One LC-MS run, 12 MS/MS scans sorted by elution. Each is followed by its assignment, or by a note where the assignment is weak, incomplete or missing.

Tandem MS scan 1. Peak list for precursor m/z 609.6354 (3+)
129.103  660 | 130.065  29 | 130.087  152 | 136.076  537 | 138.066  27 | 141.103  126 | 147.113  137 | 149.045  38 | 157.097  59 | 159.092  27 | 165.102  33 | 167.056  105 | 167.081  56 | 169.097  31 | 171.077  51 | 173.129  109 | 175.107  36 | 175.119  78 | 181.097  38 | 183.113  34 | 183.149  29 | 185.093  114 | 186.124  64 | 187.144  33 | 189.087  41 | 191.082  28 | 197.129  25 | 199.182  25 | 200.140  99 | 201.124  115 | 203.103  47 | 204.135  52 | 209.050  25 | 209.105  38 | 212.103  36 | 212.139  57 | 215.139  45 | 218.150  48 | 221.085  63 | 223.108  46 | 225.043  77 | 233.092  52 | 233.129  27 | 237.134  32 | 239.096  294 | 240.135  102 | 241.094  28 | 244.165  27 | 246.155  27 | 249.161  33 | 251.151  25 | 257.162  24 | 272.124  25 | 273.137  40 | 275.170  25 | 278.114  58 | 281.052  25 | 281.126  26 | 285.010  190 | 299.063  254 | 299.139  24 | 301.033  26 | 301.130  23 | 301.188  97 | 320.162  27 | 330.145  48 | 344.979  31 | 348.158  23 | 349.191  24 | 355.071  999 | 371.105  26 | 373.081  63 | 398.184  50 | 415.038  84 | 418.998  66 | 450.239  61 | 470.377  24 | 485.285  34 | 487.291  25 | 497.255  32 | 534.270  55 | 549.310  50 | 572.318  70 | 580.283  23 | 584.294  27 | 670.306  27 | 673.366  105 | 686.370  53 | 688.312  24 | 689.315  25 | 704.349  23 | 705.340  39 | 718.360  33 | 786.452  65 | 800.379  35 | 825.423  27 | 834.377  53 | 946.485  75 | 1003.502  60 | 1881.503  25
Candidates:
1) (+57.02)-AKYNPSYPYHVTMAK (prob. 40%)
2) AK(+57.02)YNPSYPYHVTMAK (prob. 35%)
Peaks accounted for, assuming the first:
147.113 y1
218.150 y2
349.191 y3
450.239 y4
549.310 y5
686.370 y6
946.485 y8
704.349 y12(2+)
257.162 b2
534.270 b4
718.360 b6
129.103 y1-H2O
130.087 y1-NH3
200.140 y2-H2O
201.124 y2-NH3
240.135 b2-NH3
136.076 immonium Y

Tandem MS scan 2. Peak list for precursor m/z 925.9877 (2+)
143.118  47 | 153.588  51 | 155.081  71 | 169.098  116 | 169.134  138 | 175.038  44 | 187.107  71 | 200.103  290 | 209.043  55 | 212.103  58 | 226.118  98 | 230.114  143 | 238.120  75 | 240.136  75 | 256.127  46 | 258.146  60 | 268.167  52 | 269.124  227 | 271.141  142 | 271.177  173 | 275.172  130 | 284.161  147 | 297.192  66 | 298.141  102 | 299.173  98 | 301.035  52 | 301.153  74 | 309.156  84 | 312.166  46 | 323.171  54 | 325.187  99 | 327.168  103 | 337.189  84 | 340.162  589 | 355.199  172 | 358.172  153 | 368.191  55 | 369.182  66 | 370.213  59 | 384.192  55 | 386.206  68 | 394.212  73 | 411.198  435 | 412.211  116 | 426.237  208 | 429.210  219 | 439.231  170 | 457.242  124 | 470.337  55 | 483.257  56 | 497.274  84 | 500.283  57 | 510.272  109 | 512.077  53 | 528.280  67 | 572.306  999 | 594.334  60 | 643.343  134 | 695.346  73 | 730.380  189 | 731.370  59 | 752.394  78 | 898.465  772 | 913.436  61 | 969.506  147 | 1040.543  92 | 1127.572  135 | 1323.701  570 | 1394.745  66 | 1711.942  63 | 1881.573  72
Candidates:
1) AGAVSAAPVSAAPASAPAEAGK (prob. 99%)
Error: +4.0 ppm
Matched intensity: 59%
Source protein: Putative Cytochrome c (NITMOv2_0731, A0A0K2G980)
Residues: 161-182
Peptide ends: one end was not made by the enzyme
Residues the ladder does not order: A1-A3, P8-V9, P13-A14, P17-E19, A20-K22
Peaks accounted for:
275.172 y3
572.306 y6
643.343 y7
730.380 y8
898.465 y10
969.506 y11
1040.543 y12
1127.572 y13
1323.701 y15
1394.745 y16
200.103 b3
299.173 b4
386.206 b5
457.242 b6
528.280 b7
187.107 y2-NH3
258.146 y3-NH3
368.191 b5-H2O
439.231 b6-H2O
510.272 b7-H2O
271.177 a4
500.283 a7
169.098 int. AP
212.103 int. SAA-H2O
230.114 int. SAA
240.136 int. AAP
268.167 int. APV
284.161 int. PVS
298.141 int. PAE
327.168 int. SAAP
355.199 int. APVS
369.182 int. APAE
426.237 int. PVSAA

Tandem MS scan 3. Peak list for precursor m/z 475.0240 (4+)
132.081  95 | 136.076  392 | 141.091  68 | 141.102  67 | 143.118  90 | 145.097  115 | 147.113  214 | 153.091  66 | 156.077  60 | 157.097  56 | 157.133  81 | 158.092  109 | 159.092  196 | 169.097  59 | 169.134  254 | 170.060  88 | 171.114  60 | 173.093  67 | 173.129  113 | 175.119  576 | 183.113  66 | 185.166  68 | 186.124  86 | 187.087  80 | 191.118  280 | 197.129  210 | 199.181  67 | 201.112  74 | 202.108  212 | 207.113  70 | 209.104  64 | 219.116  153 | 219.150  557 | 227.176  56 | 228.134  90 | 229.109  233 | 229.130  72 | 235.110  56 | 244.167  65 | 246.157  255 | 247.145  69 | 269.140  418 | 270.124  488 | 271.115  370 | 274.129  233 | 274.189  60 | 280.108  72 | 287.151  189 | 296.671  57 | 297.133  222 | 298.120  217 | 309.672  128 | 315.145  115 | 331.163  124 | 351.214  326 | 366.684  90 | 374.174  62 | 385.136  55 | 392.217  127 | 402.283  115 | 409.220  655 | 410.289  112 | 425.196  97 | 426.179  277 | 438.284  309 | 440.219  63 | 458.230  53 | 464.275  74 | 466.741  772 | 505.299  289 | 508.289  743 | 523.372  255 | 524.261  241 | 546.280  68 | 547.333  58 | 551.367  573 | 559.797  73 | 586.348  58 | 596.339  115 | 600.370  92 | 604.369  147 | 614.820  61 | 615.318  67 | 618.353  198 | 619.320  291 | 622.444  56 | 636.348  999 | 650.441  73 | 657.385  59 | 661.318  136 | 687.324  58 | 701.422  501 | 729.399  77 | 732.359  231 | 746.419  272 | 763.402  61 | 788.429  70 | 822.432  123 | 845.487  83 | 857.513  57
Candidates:
1) RIPALVQGDTVQTDKVR picked at isotope +1 (prob. 90%)
Matched intensity: 17%
Source protein: Rieske iron-sulfur protein (NITMOv2_4519, A0A0K2GIW0)
Residues: 96-112
Residues the ladder does not order: R1-A4, G8-T10, T13-D14
Peaks accounted for:
175.119 y1
274.189 y2
402.283 y3
618.353 y5
746.419 y6
845.487 y7
559.797 y10(2+)
438.284 b4
551.367 b5
650.441 b6
158.092 y1-NH3
729.399 y6-NH3
614.820 y11-H2O(2+)
615.318 y11-NH3(2+)
410.289 a4
523.372 a5
622.444 a6

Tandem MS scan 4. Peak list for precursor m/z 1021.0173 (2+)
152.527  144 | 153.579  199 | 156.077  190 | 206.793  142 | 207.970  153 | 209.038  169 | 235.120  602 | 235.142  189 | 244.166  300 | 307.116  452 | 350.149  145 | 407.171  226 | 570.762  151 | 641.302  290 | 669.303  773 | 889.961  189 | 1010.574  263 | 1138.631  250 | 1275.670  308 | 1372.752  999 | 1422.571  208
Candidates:
1) YVGPDHPHQAQRPEPISL (prob. 90%)
Error: +1.1 ppm
Matched intensity: 62%
Source protein: Large ribosomal subunit protein uL13 (rplM, A0A0K2GC42)
Residues: 125-142
Peptide ends: one end was not made by the enzyme
Residues the ladder does not order: Y1-V2, G3-H6, A10-L18
Peaks accounted for:
1010.574 y9
1138.631 y10
1275.670 y11
1372.752 y12
889.961 y16(2+)
669.303 b6
235.142 a2
235.120 int. HP
350.149 int. PDH
407.171 int. GPDH

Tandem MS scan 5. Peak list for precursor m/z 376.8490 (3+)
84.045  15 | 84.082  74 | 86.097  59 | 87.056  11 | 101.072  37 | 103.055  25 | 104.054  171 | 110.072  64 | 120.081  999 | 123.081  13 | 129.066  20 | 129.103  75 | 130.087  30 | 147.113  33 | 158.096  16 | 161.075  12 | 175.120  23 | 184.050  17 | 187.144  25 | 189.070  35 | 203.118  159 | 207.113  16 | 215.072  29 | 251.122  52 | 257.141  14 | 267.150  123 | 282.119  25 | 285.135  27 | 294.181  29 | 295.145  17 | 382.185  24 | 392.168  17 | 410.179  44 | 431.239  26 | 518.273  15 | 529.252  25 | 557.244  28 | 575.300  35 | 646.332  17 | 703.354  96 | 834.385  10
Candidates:
1) FFMGAGSHFK (prob. 99%)
Error: +2.6 ppm
Matched intensity: 76%
Source protein: Urate oxidase N-terminal domain-containing protein (NITMOv2_4065, A0A0K2GHX6)
Residues: 186-195
Peptide ends: one end was not made by the enzyme
Residues the ladder does not order: none
Peaks accounted for:
147.113 y1
294.181 y2
431.239 y3
518.273 y4
575.300 y5
646.332 y6
703.354 y7
295.145 b2
129.103 y1-H2O
130.087 y1-NH3
267.150 a2
101.072 int. GA-CO
129.066 int. GA
161.075 int. MG-CO
189.070 int. MG
257.141 int. HF-CO
282.119 int. GSH
285.135 int. HF
84.082 immonium K-NH3
104.054 immonium M
110.072 immonium H
120.081 immonium F

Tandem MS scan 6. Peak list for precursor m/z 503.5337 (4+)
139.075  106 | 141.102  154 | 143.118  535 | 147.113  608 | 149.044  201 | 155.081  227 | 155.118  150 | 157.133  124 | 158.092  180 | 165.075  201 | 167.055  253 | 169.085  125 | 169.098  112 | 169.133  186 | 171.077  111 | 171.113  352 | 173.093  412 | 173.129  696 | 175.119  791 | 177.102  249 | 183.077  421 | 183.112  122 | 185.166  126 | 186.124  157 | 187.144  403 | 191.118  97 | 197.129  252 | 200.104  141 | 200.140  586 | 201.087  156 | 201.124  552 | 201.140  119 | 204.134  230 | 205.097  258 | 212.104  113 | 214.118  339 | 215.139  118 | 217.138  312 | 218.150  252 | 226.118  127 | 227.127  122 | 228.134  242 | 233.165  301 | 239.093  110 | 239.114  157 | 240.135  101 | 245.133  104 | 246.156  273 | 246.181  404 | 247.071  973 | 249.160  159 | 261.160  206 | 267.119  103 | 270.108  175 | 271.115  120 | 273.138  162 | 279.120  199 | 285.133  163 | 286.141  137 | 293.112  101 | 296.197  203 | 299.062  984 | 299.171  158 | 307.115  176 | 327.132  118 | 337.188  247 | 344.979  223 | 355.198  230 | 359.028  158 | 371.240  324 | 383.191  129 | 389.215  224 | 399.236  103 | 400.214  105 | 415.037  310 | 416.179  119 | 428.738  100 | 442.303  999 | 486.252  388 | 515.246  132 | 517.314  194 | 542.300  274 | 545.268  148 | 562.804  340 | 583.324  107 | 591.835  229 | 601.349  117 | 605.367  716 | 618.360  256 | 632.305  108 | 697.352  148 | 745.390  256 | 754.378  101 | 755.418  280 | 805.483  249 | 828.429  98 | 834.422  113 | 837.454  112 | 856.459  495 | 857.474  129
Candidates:
1) VAQTDLSLVNITHTKGQGK picked at isotope +1 (prob. 99%)
Matched intensity: 19%
Source protein: Putative thiol peroxidase (Modular protein) (NITMOv2_1093, A0A0K2G9J1)
Residues: 77-95
Residues the ladder does not order: V1-A2, L6-L8, N10-I11, G16-Q17
Peaks accounted for:
147.113 y1
204.134 y2
389.215 y4
517.314 y5
618.360 y6
755.418 y7
856.459 y8
428.738 y8(2+)
542.300 y10(2+)
591.835 y11(2+)
171.113 b2
299.171 b3
400.214 b4
515.246 b5
186.124 y2-H2O
583.324 y11-NH3(2+)
383.191 b4-NH3
697.352 b7-H2O
143.118 a2

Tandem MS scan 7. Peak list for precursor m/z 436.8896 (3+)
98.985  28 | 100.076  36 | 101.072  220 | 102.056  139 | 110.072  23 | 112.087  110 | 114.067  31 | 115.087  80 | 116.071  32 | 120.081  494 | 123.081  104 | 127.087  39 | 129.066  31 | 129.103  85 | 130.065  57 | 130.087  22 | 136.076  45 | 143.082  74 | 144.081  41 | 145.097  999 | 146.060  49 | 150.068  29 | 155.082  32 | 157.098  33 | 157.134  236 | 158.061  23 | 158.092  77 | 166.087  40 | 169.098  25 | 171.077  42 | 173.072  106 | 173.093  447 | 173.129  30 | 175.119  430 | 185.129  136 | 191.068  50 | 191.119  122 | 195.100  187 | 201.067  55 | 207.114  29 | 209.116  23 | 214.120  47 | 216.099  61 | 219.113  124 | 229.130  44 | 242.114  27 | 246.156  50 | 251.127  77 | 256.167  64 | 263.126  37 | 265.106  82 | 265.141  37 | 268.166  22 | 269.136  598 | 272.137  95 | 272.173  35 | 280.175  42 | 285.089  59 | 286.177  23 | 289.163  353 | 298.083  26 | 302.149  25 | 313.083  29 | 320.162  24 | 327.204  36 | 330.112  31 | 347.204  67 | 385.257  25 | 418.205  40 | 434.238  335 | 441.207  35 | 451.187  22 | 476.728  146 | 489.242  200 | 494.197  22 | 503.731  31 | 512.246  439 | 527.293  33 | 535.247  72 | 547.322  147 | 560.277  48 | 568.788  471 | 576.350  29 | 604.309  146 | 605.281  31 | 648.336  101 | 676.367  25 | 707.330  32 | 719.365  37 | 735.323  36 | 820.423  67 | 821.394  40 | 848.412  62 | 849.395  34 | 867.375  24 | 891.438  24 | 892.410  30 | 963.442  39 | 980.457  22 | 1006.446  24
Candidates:
1) TAIAAALADAENR with a sodium ion in place of a proton (+21.982 Da) (unlocalised) (prob. 90%)
Source protein: OmpA-like domain-containing protein (NITMOv2_2507, A0A0K2GD97)
Residues: 167-179
Peaks accounted for:
175.119 y1
289.163 y2
418.205 y3
489.242 y4
441.207 y8(2+)
476.728 y9(2+)
512.246 y10(2+)
568.788 y11(2+)
604.309 y12(2+)
173.093 b2
286.177 b3
820.423 b9
158.092 y1-NH3
272.137 y2-NH3
503.731 y10-NH3(2+)
560.277 y11-NH3(2+)
155.082 b2-H2O
268.166 b3-H2O
145.097 a2
115.087 int. AA-CO
143.082 int. AA
157.134 int. AI-CO
185.129 int. AI
214.120 int. AAA
256.167 int. AIA
327.204 int. AIAA
102.056 immonium E
112.087 immonium R-NH3

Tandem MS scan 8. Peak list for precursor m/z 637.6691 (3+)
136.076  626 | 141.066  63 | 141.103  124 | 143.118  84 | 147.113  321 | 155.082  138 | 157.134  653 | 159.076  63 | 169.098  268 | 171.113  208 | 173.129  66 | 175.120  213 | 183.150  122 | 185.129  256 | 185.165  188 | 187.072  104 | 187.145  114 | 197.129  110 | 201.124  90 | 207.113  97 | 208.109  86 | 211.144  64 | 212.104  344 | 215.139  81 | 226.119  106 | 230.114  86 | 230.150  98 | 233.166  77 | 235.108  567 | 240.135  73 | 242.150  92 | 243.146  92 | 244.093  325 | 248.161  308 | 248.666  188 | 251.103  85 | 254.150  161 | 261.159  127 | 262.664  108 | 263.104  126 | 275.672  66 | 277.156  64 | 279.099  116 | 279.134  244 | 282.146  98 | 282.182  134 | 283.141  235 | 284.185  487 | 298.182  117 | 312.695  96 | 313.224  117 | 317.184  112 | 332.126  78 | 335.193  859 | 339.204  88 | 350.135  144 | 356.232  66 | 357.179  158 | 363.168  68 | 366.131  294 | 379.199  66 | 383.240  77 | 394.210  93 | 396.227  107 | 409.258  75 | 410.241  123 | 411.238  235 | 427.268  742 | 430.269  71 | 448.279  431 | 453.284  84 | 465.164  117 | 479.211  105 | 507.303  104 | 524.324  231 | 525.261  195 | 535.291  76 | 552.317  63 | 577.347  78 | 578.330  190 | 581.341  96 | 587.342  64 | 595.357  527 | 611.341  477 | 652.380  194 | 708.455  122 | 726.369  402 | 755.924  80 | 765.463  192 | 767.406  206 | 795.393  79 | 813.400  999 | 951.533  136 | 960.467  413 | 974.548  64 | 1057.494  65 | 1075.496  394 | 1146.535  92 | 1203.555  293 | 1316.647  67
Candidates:
1) ALKNPALGADFSDYLSTK (prob. 99%)
Error: +3.6 ppm
Matched intensity: 77%
Source protein: UTP--glucose-1-phosphate uridylyltransferase (galU, A0A0K2GG59)
Residues: 270-287
Peptide ends: one end was not made by the enzyme
Residues the ladder does not order: A1-L2
Peaks accounted for:
147.113 y1
248.161 y2
335.193 y3
448.279 y4
611.341 y5
726.369 y6
813.400 y7
960.467 y8
1075.496 y9
1146.535 y10
1203.555 y11
1316.647 y12
185.129 b2
313.224 b3
427.268 b4
524.324 b5
262.664 b5(2+)
595.357 b6
298.182 b6(2+)
765.463 b8
383.240 b8(2+)
951.533 b10
230.150 y2-H2O
317.184 y3-H2O
430.269 y4-H2O
795.393 y7-H2O
1057.494 y9-H2O
409.258 b4-H2O
410.241 b4-NH3
254.150 b5-NH3(2+)
577.347 b6-H2O
578.330 b6-NH3
157.134 a2
141.103 int. PA-CO
143.118 int. LG-CO
159.076 int. AD-CO
169.098 int. PA
171.113 int. LG
173.129 int. LS-CO
187.072 int. AD
201.124 int. LS
207.113 int. FS-CO
212.104 int. NP
235.108 int. FS
242.150 int. ALG
243.146 int. KN
244.093 int. GAD
251.103 int. DY-CO
263.104 int. DF
277.156 int. YL
279.099 int. DY
282.182 int. PAL
283.141 int. NPA
332.126 int. DFS-H2O
339.204 int. PALG
350.135 int. DFS
356.232 int. LKN
357.179 int. LGAD
366.131 int. SDY
396.227 int. NPAL
411.238 int. KNPA
453.284 int. LKNP
465.164 int. DFSD
479.211 int. SDYL
136.076 immonium Y

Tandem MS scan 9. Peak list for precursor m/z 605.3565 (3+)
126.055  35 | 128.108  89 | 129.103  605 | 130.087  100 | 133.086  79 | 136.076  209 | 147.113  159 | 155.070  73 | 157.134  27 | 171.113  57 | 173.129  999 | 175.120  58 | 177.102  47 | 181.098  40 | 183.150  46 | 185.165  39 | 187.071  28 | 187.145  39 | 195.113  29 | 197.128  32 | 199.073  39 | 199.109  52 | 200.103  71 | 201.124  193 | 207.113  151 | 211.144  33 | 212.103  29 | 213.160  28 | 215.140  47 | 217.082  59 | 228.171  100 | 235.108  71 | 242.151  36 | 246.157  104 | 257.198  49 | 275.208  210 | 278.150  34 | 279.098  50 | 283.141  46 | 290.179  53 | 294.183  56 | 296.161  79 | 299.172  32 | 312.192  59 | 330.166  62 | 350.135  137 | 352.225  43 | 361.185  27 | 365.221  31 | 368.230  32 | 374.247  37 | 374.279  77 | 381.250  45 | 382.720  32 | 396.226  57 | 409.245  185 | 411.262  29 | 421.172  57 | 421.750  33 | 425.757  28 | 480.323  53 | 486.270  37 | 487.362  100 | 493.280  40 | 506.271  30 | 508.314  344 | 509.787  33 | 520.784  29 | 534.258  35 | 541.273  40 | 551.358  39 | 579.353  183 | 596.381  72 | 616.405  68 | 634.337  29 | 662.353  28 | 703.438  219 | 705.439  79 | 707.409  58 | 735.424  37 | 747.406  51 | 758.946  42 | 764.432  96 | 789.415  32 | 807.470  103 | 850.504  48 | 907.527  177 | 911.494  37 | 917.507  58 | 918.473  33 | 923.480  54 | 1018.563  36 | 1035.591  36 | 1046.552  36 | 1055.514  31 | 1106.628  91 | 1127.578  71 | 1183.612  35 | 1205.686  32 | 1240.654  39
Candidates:
1) TVPPTLVAQGFSEIVKK (prob. 99%)
Error: +7.0 ppm
Matched intensity: 57%
Source protein: Putative periplasmic serine endoprotease DegP-like (htrA, A0A0K2GGK4)
Residues: 35-51
Peptide ends: one end was not made by the enzyme
Residues the ladder does not order: T1-V2, P4-L6
Peaks accounted for:
147.113 y1
275.208 y2
374.279 y3
487.362 y4
616.405 y5
703.438 y6
352.225 y6(2+)
850.504 y7
425.757 y7(2+)
1035.591 y9
1106.628 y10
1205.686 y11
758.946 y14(2+)
807.470 y15(2+)
201.124 b2
907.527 b9
129.103 y1-H2O
130.087 y1-NH3
257.198 y2-H2O
1018.563 y9-NH3
509.787 y9-NH3(2+)
173.129 a2
278.150 int. PPT-H2O
294.183 int. VPP
296.161 int. PPT
299.172 int. VAQ
312.192 int. PTL
330.166 int. SEI
409.245 int. PPTL
411.262 int. PTLV
421.172 int. GFSE
508.314 int. PPTLV
579.353 int. PPTLVA

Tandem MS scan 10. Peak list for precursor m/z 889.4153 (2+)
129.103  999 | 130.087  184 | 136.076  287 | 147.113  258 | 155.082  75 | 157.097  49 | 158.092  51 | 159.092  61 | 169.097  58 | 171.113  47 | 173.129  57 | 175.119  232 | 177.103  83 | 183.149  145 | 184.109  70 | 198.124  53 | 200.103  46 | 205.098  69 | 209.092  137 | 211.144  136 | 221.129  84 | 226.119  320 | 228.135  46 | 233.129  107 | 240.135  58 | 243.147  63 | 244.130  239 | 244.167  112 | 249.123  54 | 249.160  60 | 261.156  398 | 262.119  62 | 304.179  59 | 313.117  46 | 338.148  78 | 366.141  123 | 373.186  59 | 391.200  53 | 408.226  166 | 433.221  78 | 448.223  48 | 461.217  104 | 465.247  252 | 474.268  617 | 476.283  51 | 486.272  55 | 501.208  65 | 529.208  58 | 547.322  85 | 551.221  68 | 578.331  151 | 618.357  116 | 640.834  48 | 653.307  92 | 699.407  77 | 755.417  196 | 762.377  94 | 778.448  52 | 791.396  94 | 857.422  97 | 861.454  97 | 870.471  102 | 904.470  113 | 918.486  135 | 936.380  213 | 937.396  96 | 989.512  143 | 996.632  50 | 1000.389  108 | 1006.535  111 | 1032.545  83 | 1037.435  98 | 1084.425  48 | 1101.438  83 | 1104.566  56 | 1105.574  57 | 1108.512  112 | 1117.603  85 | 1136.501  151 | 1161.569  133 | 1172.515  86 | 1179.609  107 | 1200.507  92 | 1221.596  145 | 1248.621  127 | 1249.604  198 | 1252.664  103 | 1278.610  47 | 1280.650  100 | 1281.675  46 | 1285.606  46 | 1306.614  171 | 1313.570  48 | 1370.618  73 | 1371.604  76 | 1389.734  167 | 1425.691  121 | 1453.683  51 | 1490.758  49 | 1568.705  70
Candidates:
1) (+27.99)-RFEM(+15.99)YNDTVLGFNK (prob. 65%)
Peaks accounted for:
147.113 y1
261.156 y2
408.226 y3
465.247 y4
578.331 y5
778.448 y7
461.217 b3
1000.389 b7
1101.438 b8
551.221 b8(2+)
1200.507 b9
1370.618 b11
129.103 y1-H2O
130.087 y1-NH3
243.147 y2-H2O
244.130 y2-NH3
391.200 y3-NH3
448.223 y4-NH3
989.512 y9-H2O
1037.435 b8-CH4SO
1136.501 b9-CH4SO
1306.614 b11-CH4SO
1453.683 b12-CH4SO
304.179 a2
433.221 a3
1172.515 a9
857.422 precursor-CH4SO(2+)
136.076 immonium Y

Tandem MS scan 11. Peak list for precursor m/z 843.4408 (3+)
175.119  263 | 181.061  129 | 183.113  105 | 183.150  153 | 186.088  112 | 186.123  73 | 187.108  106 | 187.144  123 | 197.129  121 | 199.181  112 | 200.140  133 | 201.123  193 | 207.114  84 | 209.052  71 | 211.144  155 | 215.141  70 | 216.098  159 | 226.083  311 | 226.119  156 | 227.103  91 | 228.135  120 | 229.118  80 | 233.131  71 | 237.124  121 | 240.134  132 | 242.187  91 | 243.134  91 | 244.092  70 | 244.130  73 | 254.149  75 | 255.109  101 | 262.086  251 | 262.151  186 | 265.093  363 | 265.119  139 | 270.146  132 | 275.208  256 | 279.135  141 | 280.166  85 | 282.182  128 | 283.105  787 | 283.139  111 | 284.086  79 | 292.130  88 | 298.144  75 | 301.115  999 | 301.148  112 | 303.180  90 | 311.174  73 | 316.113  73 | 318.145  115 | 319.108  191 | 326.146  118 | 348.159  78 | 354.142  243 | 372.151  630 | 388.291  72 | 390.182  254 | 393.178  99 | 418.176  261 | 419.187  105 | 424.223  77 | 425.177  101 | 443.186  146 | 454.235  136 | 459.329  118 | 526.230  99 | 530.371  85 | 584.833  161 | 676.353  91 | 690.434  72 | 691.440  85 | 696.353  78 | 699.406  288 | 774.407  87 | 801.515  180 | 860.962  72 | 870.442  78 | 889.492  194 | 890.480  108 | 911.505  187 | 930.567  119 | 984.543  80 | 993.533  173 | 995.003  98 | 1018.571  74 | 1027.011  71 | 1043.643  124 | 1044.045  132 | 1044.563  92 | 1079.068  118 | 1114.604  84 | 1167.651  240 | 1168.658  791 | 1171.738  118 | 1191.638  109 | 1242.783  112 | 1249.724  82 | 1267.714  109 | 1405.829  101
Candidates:
1) (+27.99)-QSGAATYTADEYAKLEGTLAALKK (prob. 90%)
Error: +7.9 ppm
Matched intensity: 38%
Source protein: DUF4398 domain-containing protein (NITMOv2_0279, A0A0K2G6Y9)
Residues: 41-64
Residues the ladder does not order: Q1-S2, T6-Y7, A9-E11, G17-L19
Peaks accounted for:
275.208 y2
388.291 y3
459.329 y4
530.371 y5
801.515 y8
930.567 y9
1043.643 y10
1171.738 y11
1242.783 y12
1405.829 y13
860.962 y16(2+)
911.505 y17(2+)
1079.068 y20(2+)
1114.604 y21(2+)
244.092 b2
301.115 b3
372.151 b4
443.186 b5
226.083 b2-H2O
283.105 b3-H2O
284.086 b3-NH3
354.142 b4-H2O
425.177 b5-H2O
526.230 b6-H2O
216.098 a2
226.119 int. AAT-H2O
244.130 int. AAT
301.148 int. GAAT
316.113 int. ADE

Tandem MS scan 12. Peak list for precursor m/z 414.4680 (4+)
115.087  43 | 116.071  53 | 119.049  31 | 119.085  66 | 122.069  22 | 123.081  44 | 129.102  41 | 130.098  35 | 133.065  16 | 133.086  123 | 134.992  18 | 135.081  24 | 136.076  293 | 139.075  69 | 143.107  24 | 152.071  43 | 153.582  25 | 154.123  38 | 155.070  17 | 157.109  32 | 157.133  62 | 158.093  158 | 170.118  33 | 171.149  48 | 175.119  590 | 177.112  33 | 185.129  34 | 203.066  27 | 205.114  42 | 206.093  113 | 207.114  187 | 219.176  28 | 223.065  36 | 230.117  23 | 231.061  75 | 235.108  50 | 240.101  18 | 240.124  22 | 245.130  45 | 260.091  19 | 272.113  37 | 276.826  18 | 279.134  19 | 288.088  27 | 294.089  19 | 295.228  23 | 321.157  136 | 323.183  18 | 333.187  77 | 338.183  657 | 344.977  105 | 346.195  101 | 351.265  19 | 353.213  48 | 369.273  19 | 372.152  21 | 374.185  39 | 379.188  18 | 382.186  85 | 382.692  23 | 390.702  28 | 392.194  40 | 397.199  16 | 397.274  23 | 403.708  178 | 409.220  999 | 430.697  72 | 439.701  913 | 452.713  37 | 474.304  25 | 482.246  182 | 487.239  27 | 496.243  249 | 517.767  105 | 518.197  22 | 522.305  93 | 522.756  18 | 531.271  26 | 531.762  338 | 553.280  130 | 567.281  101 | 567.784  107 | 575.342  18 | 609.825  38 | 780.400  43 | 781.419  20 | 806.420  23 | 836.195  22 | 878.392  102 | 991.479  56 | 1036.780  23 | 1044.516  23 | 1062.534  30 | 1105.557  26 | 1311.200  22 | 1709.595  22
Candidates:
1) GVVQILDDLAALAYR, carrying a calcium ion in place of two protons (+37.947 Da) at an undetermined site (prob. 90%)
Source protein: Viral histone-like protein (hupB, A0A0K2GIF8)
Residues: 24-38
Peaks accounted for:
175.119 y1
338.183 y2
409.220 y3
205.114 y3(2+)
522.305 y4
878.392 b8
991.479 b9
157.109 y1-H2O
158.093 y1-NH3
321.157 y2-NH3
392.194 y3-NH3
1044.516 b10-H2O
129.102 a2
136.076 immonium Y

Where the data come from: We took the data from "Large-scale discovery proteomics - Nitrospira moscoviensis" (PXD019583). The sample was prepared from Nitrospira moscoviensis. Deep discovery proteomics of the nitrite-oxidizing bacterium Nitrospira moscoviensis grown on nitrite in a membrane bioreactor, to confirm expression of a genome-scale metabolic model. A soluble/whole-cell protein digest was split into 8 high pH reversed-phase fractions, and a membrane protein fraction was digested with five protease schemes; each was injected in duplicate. Sample conditions: strain: M-1; genome: NZ_CP011801.1; material: cells; medium: NOB mineral salts medium with nitrite; setting: membrane bioreactor, steady state; extract: membrane protein fraction (DDM solubilised). Enzyme: trypsin. For these measurements the instrument was Q Exactive.